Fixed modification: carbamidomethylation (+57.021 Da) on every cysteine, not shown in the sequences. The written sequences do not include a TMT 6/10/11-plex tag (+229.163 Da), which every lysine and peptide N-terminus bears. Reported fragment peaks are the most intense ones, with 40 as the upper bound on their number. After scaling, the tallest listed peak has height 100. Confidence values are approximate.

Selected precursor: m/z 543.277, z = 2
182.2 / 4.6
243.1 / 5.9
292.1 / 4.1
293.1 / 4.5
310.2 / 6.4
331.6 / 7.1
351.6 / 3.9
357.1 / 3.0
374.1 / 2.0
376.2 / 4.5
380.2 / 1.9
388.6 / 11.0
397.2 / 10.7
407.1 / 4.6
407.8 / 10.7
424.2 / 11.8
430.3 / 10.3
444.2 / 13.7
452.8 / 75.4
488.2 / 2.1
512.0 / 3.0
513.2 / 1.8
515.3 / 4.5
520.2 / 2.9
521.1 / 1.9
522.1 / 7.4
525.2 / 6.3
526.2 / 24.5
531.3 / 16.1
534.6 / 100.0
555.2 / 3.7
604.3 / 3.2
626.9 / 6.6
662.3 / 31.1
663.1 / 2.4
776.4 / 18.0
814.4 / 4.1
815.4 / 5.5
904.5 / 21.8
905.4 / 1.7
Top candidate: TSLMNQY (99%)
Modifications: only the fixed ones
Monoisotopic mass: 1084.5426 Da
Bond coverage: 4 of 6
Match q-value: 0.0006
Peptide ends: one end was not made by the enzyme
Stretches of unproven order: T1-L3
Identified fragments:
182.2,y1
292.1,y2-H2O
293.1,y2-NH3
310.2,y2
407.1,y3-NH3
424.2,y3
531.3,b3
534.6,parent-H2O++
555.2,y4
662.3,b4
776.4,b5
904.5,b6
905.4,b6 13C

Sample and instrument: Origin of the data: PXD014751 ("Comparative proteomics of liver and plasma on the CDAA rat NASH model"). Sample origin: Rattus norvegicus. The sample: strain: Han Wistar (RjHan:WI); time: 12 weeks on diet; diet: CDAA and CSAA animals mixed in one TMT plex. Digestion enzyme: trypsin. For these measurements the instrument was Orbitrap Fusion Lumos and fragmentation was done by CID. Fragment m/z values are accurate only to about 0.5.